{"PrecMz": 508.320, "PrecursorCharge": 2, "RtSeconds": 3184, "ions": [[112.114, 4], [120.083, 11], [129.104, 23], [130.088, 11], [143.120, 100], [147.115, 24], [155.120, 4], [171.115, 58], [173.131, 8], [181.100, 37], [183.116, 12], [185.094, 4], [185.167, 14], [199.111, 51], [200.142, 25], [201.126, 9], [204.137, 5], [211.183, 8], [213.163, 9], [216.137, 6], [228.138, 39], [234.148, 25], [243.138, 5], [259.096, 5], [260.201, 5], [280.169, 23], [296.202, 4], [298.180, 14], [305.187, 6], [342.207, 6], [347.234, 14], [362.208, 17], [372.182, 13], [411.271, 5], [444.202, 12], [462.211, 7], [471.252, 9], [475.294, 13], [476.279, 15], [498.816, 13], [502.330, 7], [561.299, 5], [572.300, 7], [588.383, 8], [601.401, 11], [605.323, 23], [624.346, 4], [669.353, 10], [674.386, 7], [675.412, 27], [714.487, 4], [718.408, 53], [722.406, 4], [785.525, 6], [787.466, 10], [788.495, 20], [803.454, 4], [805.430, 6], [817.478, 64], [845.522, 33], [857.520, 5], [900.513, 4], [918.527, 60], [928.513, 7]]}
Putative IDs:
  [+57.0215]-LGLSLLGTGK	more likely than not
  [+57.0215]-LGISLLGTGK	less likely
These differ only by I and L, which have the same mass.
Observed mass: 1014.625 Da
Interpreted peaks (first sequence): 129.10 (y(1)-H2O), 130.09 (y(1)-NH3), 143.12 (a(1)), 147.12 (y(1)), 171.12 (b(1)), 200.14 (a(2)), 204.14 (y(2)), 228.14 (b(2)), 305.19 (y(3)), 362.21 (y(4)), 475.29 (y(5)), 588.38 (y(6)), 675.41 (y(7)), 788.50 (y(8)), 845.52 (y(9))

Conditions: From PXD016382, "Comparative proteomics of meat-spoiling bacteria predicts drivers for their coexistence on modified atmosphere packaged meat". Digest: trypsin. The mass spectrometer used was Q Exactive HF-X, with HCD as the fragmentation method.